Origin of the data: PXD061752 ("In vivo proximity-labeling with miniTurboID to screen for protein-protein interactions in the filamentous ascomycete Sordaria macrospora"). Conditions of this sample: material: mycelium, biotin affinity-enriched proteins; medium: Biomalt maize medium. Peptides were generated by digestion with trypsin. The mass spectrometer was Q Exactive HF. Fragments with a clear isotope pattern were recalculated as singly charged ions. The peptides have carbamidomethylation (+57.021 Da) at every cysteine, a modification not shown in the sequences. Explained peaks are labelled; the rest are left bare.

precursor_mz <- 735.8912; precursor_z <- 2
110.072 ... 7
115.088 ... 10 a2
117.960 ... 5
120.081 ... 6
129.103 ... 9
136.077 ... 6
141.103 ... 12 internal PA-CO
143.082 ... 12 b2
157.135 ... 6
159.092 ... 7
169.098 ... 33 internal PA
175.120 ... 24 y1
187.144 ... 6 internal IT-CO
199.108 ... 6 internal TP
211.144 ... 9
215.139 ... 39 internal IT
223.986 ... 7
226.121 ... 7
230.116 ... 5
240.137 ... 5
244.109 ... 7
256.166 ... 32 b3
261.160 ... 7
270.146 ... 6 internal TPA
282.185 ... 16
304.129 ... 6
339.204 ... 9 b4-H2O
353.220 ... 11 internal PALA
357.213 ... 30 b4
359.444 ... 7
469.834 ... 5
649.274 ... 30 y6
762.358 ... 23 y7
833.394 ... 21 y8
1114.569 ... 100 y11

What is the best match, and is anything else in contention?
AAITPALAIGACADR
ID confidence: 0.99
Alternatives: none close

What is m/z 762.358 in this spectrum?
Ion: y7. m/z: 762.358. Corresponds to the last 7 residues (IGACADR), charge 1+.

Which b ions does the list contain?
b2, b3 and b4.

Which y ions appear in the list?
y1, y6, y7, y8 and y11.